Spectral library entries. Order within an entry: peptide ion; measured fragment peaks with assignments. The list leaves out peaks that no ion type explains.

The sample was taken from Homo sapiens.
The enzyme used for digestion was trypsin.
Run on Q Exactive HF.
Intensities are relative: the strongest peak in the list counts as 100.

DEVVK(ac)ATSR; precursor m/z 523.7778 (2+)
- 84.045 | 5 "imm(E-18)"
- 102.055 | 5 "imm(E)"
- 126.092 | 34 "imm(K(ac)-17)"
- 171.149 | 12 "int. VV-28"
- 175.119 | 13 "y(1)"
- 199.144 | 4 "int. VV"
- 217.082 | 52 "a(2)"
- 245.077 | 100 "b(2)"
- 262.150 | 10 "y(2)"
- 270.180 | 9 "int. VK(ac)"
- 302.674 | 6 "y(5)^2"
- 344.144 | 19 "b(3)"
- 352.207 | 10 "y(6)^2"
- 363.198 | 14 "y(3)"
- 434.236 | 44 "y(4)"
- 604.339 | 64 "y(5)"
- 703.409 | 66 "y(6)"
- 802.477 | 23 "y(7)"
Posterior probability: 99%